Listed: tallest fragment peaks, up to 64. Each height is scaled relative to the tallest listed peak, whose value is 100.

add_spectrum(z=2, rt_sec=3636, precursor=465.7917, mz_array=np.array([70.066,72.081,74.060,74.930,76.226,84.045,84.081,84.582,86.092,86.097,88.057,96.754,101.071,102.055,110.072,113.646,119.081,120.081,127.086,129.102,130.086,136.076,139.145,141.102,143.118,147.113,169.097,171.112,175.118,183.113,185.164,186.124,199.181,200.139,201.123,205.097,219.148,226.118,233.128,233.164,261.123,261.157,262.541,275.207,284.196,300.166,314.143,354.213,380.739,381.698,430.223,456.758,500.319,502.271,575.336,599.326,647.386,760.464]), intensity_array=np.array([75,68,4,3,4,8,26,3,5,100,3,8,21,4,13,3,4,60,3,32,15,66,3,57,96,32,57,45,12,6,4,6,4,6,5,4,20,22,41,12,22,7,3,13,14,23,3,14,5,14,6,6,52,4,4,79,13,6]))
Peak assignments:
147.113,y1
275.207,y2
500.319,y4
647.386,y5
760.464,y6
380.739,y6^2+
171.112,b2
284.196,b3
129.102,y1-H2O
130.086,y1-NH3
143.118,a2
226.118,int(PQ)
233.164,int(LF-CO)
261.157,int(LF)
354.213,int(PQK)
70.066,immonium P
72.081,immonium V
84.045,immonium Q-NH3
84.081,immonium K-NH3
86.097,immonium L/I
101.071,immonium Q
120.081,immonium F
Proposed peptides:
- AVLFPQKK	0.99
Molecular formula: C45H75N11O10
Calculated mass: 929.5698 Da
Bond coverage: 5 of 7
Protein match: Uncharacterized protein (TRIADDRAFT_49916, B3RPW9)
Position in protein: 175-182
Order not shown by the fragments: A1-V2, P5-Q6

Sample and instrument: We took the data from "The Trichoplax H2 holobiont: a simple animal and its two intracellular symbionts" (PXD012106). Sample source (organism): Trichoplax sp. H2. Recorded for this sample: material: whole animals. Protease used: trypsin. MS/MS on Q Exactive, fragmentation by HCD.